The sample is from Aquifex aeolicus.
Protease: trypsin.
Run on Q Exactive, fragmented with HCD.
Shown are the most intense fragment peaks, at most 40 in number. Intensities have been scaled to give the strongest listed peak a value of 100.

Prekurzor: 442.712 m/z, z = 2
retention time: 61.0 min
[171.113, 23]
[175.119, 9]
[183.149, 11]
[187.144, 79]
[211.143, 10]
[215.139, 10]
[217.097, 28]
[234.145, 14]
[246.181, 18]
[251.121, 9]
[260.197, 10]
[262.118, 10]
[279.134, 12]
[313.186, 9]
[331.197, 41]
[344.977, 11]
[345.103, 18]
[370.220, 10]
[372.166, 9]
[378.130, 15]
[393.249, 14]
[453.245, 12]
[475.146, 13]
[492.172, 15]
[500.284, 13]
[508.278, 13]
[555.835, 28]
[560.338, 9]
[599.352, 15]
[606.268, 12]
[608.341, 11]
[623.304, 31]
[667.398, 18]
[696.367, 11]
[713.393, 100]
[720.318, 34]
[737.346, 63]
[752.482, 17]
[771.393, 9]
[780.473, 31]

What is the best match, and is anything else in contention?
  FNDDFVK, confident, 99%

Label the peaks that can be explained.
[(246.181, "y2"), (393.249, "y3"), (508.278, "y4"), (623.304, "y5"), (737.346, "y6"), (262.118, "b2"), (492.172, "b4"), (720.318, "y6-17"), (475.146, "b4-17"), (345.103, "internal-NDD"), (378.130, "internal-DDF")]

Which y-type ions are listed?
y2, y3, y4, y5 and y6.